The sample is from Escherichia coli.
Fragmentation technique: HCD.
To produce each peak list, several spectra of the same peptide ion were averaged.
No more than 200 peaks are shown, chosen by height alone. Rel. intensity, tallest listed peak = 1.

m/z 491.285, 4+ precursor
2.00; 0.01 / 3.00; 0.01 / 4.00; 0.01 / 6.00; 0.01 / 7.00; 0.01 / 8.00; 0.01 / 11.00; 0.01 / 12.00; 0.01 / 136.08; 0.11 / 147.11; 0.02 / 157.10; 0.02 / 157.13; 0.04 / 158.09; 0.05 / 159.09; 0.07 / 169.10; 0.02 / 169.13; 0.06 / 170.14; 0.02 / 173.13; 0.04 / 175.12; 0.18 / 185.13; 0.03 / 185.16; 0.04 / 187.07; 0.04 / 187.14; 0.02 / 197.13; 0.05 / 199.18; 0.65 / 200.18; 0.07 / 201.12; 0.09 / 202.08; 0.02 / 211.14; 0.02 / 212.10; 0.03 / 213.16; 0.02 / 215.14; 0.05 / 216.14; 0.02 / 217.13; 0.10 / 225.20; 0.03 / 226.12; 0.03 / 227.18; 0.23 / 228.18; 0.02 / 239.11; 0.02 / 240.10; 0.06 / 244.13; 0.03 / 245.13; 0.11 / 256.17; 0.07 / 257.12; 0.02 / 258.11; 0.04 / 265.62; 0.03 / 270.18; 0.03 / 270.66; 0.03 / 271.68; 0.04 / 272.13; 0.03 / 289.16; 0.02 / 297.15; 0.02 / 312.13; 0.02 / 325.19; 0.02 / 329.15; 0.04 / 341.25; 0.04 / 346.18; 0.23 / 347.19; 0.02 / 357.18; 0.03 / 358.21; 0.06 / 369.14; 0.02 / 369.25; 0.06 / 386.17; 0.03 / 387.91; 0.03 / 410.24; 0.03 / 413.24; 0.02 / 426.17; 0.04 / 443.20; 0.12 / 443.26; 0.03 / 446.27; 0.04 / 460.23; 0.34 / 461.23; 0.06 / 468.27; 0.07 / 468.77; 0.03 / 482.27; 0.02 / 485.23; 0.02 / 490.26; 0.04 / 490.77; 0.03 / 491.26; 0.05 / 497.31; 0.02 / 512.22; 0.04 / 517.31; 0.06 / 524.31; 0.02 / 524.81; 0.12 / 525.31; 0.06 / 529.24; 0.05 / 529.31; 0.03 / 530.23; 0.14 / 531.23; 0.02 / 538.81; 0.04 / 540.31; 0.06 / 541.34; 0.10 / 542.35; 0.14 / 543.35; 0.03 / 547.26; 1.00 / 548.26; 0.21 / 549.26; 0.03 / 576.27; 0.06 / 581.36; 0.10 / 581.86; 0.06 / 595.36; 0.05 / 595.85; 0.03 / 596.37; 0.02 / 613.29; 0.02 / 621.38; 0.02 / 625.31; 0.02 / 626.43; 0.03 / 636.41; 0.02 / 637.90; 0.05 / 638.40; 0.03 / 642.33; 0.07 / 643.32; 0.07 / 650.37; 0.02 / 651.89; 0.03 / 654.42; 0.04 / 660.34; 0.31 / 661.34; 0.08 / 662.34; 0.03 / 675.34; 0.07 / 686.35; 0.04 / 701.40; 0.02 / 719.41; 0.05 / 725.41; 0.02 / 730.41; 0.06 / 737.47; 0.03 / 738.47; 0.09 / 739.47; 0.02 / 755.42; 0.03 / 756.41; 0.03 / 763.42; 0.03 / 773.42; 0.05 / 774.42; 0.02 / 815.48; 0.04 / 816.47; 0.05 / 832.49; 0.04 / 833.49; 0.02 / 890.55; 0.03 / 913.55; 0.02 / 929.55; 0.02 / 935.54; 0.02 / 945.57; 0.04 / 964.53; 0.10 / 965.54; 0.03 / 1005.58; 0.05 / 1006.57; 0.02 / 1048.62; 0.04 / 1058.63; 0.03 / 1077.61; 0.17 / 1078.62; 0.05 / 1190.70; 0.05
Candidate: IIADKIKYPFLLSNGNR
Certainty: 99%
Runners-up: none
Calculated monoisotopic mass: 1961.1098 Da | Backbone bonds with an ion: 10 of 16 | Taxon: Escherichia coli | Residues the ladder does not order: A3-D4, K5-I6, K7-F10
Assigned peaks: 175.12 -> y1 | 289.16 -> y2 | 346.18 -> y3 | 460.23 -> y4 | 547.26 -> y5 | 660.34 -> y6 | 773.42 -> y7 | 227.18 -> b2 | 413.24 -> b4 | 654.42 -> b6 | 595.36 -> b10²⁺ | 651.89 -> b11²⁺ | 158.09 -> y1-NH3 | 272.13 -> y2-NH3 | 329.15 -> y3-NH3 | 443.20 -> y4-NH3 | 530.23 -> y5-NH3 | 265.62 -> y5-NH3²⁺ | 642.33 -> y6-H2O | 643.32 -> y6-NH3 | 755.42 -> y7-H2O | 636.41 -> b6-H2O | 199.18 -> a2 | 157.13 -> internal IA-CO | 173.13 -> internal LS-CO | 185.13 -> internal IA | 187.07 -> internal AD | 201.12 -> internal LS | 202.08 -> internal SN | 217.13 -> internal PF-CO | 244.13 -> internal DK | 245.13 -> internal PF | 358.21 -> internal PFL | 136.08 -> imm. Y | 200.18 -> a2 iso1 | 228.18 -> b2 iso1 | 347.19 -> y3 iso1 | 461.23 -> y4 iso1 | 531.23 -> y5-NH3 iso1 | 548.26 -> y5 iso1 | 549.26 -> y5 iso2 | 595.85 -> b10²⁺ iso1 | 661.34 -> y6 iso1 | 662.34 -> y6 iso2 | 756.41 -> y7-H2O iso1 | 774.42 -> y7 iso1